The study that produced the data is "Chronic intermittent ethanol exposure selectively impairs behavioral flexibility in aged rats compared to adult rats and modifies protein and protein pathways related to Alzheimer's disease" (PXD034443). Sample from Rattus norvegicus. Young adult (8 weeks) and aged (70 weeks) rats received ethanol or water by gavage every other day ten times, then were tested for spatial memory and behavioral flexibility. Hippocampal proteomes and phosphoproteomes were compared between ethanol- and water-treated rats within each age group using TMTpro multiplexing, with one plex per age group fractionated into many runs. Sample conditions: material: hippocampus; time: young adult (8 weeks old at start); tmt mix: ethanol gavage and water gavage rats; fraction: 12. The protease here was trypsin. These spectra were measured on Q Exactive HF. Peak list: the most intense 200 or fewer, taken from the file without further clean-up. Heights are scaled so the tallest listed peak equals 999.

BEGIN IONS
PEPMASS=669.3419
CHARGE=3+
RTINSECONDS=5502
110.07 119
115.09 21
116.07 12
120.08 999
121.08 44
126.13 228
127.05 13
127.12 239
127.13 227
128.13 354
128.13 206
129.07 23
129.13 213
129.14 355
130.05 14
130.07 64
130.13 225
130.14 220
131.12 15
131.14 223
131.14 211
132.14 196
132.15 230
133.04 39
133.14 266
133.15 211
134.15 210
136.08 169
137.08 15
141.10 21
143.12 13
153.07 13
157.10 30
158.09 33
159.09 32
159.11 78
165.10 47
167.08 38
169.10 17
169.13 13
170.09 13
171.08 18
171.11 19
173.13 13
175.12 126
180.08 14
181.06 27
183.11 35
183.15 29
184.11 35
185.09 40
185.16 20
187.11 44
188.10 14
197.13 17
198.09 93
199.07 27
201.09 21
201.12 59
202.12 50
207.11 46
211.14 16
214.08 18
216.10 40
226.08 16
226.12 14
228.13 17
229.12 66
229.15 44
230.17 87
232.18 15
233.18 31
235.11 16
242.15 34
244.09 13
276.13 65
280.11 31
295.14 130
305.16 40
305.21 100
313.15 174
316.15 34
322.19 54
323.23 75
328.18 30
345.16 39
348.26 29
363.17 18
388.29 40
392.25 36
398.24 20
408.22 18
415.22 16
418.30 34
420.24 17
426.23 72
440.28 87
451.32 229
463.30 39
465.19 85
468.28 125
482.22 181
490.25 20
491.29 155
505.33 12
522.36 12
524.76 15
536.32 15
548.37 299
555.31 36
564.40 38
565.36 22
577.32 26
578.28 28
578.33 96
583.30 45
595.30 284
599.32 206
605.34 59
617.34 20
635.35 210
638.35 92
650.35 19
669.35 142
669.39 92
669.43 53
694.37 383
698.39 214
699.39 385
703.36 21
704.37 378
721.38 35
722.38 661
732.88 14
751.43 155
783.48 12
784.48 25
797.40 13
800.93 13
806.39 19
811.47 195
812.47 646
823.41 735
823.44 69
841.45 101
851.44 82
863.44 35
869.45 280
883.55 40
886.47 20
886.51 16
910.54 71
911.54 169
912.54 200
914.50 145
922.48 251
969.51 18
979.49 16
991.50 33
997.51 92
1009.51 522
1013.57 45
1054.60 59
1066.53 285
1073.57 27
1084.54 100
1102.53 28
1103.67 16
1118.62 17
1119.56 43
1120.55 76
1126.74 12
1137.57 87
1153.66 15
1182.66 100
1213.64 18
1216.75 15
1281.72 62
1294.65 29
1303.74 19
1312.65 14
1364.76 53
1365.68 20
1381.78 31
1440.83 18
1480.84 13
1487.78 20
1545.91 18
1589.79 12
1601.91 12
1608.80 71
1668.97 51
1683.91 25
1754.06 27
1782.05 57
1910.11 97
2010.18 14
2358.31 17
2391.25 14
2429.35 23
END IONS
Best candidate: (tmtpro)-WSGSFQSVEVLC(cam)FR, firm, 99%
Modified residues: a TMTpro tag on the N-terminus and carbamidomethylation on C12; Mass error: -0.7 ppm; Matched intensity: 61%; Backbone bonds with an ion: 13 of 13; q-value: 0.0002; Protein match: Ubiquitin-like modifier-activating enzyme ATG7 (Atg7, Q641Y5); Observed mass: 2005.004 Da
What each peak is: 120.08 immonium F | 823.41 y6 | 722.38 b4 | 1009.51 y8 | 694.37 y5 | 704.37 b4-18 | 129.14 tag reporter | 128.13 tag reporter | 1066.53 b7-18 | 595.30 y4 | 869.45 b5 | 133.14 tag reporter | 922.48 y7 | 127.12 tag reporter | 132.15 tag reporter | 126.13 tag reporter | 127.13 tag reporter | 130.13 tag reporter | 131.14 tag reporter | 130.14 tag reporter | 129.13 tag reporter | 131.14 tag reporter | 133.15 tag reporter | 635.35 b3 | 134.15 tag reporter | 128.13 tag reporter | 132.14 tag reporter | 482.22 y3 | 491.29 b1 | 175.12 y1 | 841.45 a5 | 1084.54 b7 | 305.21 cleaved tag | 578.33 b2 | 198.09 int(QS-18) | 997.51 b6 | 1137.57 y9 | 465.19 y3-17 | 851.44 b5-18 | 159.11 int(SV-28) | 1120.55 y9-17 | 229.12 int(VE) | 276.13 int(FQ) | 201.12 int(VE-28) | 322.19 y2 | 207.11 int(SF-28) | 187.11 int(SV) | 121.08 immonium F+i | 1119.56 y9-18 | 305.16 y2-17 | 216.10 int(QS) | 463.30 a1 | 345.16 int(SFQ-18) | 133.04 immonium C(cam) | 316.15 int(SVE) | 991.50 y8-18 | 158.09 y1-17 | 159.09 immonium W | 1294.65 b9-18 | 578.28 y4-17 | 617.34 b3-18 | 806.39 y6-17 | 969.51 a6 | 363.17 int(SFQ) | 169.10 int(SV-18) | 979.49 b6-18 | 415.22 int(SVEV) | 235.11 int(SF) | 188.10 int(QS-28) | 1312.65 b9